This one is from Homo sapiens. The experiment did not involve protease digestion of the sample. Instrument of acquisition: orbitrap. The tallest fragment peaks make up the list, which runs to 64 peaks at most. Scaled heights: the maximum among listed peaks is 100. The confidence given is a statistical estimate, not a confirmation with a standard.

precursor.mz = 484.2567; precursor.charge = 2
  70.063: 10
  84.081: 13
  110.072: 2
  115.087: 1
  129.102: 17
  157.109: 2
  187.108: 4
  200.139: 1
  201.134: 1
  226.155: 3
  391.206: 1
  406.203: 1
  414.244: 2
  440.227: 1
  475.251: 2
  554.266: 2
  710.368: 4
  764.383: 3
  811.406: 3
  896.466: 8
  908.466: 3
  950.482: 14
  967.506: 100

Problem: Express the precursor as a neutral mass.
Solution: Take the m/z, subtract 1.00728, multiply what remains by 2, and you get 966.499 Da.

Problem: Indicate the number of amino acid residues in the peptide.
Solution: Its length is 9 residues.

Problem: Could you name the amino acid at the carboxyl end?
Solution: A, that is, alanine.

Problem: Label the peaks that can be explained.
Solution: [(70.063, "Imm-P"), (187.108, "y2"), (391.206, "b7 2+"), (406.203, "y8 2+"), (414.244, "y4"), (475.251, "prec-H2O 2+"), (554.266, "b5"), (710.368, "b6"), (764.383, "b7-NH3"), (811.406, "y8"), (967.506, "prec")]

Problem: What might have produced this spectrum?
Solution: RPQGDRAPA [99%]

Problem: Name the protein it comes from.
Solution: Dystroglycan 1 (DAG1, Q14118), residues 598 to 606.

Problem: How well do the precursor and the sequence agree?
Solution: The theoretical value, m/z 484.2570, yields a relative error of -0.7 ppm.

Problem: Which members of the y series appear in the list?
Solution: y2, y4 and y8.